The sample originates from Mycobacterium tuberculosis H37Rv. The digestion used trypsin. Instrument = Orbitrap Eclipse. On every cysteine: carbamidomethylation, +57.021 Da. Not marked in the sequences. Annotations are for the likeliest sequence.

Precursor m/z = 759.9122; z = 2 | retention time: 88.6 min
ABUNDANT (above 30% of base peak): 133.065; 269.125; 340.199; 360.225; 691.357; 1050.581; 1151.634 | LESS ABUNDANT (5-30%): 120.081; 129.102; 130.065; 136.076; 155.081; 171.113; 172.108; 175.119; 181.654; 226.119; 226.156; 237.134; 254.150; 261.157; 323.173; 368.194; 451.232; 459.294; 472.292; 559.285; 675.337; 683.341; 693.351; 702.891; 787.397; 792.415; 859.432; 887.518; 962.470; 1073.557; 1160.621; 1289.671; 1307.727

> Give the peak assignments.
- y2, 261.157
- y3, 360.225
- y4, 459.294
- y8, 887.518
- y9, 1050.581
- y10, 1151.634
- y12, 1307.727
- y13²⁺, 702.891
- b4, 269.125
- b5, 368.194
- y1-H2O, 129.102
- b6-H2O, 451.232
- a5, 340.199
- int(GP), 155.081
- int(PGV), 254.150
- imm Y, 136.076

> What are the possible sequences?
GGPGVTYSDLLVVNK
Estimated probability: 99%

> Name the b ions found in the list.
b4 and b5.

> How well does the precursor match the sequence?
The calculated m/z comes out at 759.9118, for an error of +0.6 ppm.